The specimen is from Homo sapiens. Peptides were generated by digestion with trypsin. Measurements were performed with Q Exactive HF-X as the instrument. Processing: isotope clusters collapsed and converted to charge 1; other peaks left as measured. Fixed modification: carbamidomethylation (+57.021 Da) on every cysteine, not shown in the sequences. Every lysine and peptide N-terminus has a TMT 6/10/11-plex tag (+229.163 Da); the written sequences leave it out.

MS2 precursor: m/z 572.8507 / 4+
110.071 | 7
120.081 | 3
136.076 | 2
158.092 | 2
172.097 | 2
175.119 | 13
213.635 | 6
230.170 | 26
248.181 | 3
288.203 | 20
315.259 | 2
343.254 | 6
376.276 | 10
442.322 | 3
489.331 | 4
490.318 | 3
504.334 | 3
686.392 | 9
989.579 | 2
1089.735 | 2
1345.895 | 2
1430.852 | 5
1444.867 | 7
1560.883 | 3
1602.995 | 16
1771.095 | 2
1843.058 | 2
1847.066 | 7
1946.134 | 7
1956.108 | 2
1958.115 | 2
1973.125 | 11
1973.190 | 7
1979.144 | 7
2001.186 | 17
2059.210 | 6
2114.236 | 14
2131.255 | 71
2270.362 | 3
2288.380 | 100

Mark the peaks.
158.092: y1-NH3
175.119: y1
230.170: intact tag
288.203: y2
315.259: a1
343.254: b1
442.322: b2
686.392: b4
1345.895: y7
1602.995: y9
1771.095: b9
1847.066: y11
1946.134: y12
1973.190: a11
2001.186: b11
2288.380: p

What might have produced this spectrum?
1. LVEDQEKLKTELR	99%

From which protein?
B-cell receptor-associated protein 29 (BCAP29, Q9UHQ4), residues 180 to 192.

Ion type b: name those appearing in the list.
b1, b2, b4, b9 and b11.